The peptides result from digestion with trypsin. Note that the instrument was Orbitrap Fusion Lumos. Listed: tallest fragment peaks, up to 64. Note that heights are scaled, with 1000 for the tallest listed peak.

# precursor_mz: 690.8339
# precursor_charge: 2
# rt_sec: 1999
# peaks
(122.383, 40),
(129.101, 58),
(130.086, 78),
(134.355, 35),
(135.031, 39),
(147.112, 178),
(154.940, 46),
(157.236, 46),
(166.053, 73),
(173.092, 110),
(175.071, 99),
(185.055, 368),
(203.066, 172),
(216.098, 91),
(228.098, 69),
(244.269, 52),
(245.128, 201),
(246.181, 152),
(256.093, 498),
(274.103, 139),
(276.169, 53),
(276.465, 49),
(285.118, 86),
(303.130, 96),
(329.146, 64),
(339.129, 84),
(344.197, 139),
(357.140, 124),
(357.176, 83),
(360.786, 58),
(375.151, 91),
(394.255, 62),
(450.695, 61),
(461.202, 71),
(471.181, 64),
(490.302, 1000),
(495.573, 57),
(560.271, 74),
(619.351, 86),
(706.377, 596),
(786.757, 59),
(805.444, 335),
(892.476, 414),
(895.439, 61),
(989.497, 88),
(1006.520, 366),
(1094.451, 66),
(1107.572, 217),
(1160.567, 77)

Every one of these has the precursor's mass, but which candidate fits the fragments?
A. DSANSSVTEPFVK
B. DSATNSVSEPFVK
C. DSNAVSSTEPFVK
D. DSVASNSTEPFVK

B: DSATNSVSEPFVK. Matches among the b and y ions: 7 for A, 11 for B, 5 for C and 5 for D.

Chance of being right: 99%
Assigned peaks: 129.101 y1-H2O, 130.086 y1-NH3, 147.112 y1, 173.092 int AT, 175.071 a2, 185.055 b2-H2O, 203.066 b2, 216.098 int TN, 245.128 int PF, 246.181 y2, 256.093 b3-H2O, 274.103 b3, 285.118 int TNS-H2O, 303.130 int TNS, 344.197 int PFV, 357.140 b4-H2O, 375.151 b4, 461.202 int SEPF, 471.181 b5-H2O, 490.302 y4, 706.377 y6, 805.444 y7, 892.476 y8, 989.497 y9-NH3, 1006.520 y9, 1107.572 y10